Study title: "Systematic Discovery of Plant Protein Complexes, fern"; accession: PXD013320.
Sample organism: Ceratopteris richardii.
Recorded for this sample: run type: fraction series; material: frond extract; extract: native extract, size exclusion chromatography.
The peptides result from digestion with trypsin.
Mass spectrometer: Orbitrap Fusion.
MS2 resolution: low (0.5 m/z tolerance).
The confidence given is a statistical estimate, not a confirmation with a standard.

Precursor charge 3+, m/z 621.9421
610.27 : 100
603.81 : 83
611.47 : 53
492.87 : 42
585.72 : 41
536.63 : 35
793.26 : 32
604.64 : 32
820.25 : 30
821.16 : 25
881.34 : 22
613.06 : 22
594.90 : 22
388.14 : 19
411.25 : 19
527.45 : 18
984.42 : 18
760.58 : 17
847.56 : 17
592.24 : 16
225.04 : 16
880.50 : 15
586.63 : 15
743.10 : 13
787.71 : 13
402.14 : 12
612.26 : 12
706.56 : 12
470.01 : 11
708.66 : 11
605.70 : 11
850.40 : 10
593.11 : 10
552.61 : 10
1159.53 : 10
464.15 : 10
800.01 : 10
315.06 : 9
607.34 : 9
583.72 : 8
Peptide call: SHTQHDDYSSNSGSITK (confidence 90%)
Mods: none | Backbone bonds with an ion: 6 of 16 | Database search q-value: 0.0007 | From protein: Pesticidal crystal protein domain-containing protein (KP509_17G043800, A0A8T2STV0) | Residues: 320-336 | Taxon: Ceratopteris richardii
Ions assigned:
- b2, 225.04
- y8-H2O^2, 388.14
- b7^2, 411.25
- b8^2, 492.87
- b9^2, 536.63
- y6, 592.24
- b13^2, 708.66
- y8, 793.26
- b15-H2O^2, 800.01
- y15^2, 820.25
- b16-H2O^2, 850.40
- b8, 984.42